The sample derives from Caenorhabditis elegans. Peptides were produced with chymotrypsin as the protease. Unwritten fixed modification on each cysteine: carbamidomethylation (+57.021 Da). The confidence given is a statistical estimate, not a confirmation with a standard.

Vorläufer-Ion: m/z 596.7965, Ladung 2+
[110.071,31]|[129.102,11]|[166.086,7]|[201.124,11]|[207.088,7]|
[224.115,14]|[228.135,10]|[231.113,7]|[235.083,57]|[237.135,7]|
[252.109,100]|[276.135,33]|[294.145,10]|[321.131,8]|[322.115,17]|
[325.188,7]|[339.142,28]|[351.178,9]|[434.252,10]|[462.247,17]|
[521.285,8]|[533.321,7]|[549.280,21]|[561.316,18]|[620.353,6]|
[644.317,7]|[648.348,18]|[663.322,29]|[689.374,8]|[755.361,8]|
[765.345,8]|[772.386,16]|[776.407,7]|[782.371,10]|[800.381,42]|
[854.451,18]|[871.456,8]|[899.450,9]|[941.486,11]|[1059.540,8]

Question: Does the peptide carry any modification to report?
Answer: No, there is none to report.

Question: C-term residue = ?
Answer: Phenylalanine, F.

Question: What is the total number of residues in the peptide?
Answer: 10 residues.

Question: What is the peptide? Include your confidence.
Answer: NHSPINHVQF, probability 0.99

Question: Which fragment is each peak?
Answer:
H immonium: 110.071
y1: 166.086
a2: 224.115
internal IN: 228.135
b2-NH3: 235.083
internal HV: 237.135
b2: 252.109
y2-H2O: 276.135
y2: 294.145
b3-H2O: 321.131
b3-NH3: 322.115
internal PIN: 325.188
b3: 339.142
internal NHV: 351.178
internal PINH: 462.247
a5: 521.285
b5: 549.280
internal PINHV: 561.316
y5: 644.317
b6: 663.322
internal PINHVQ: 689.374
a7: 772.386
b7-H2O: 782.371
b7: 800.381
y7: 854.451
a8: 871.456
b8: 899.450
y8: 941.486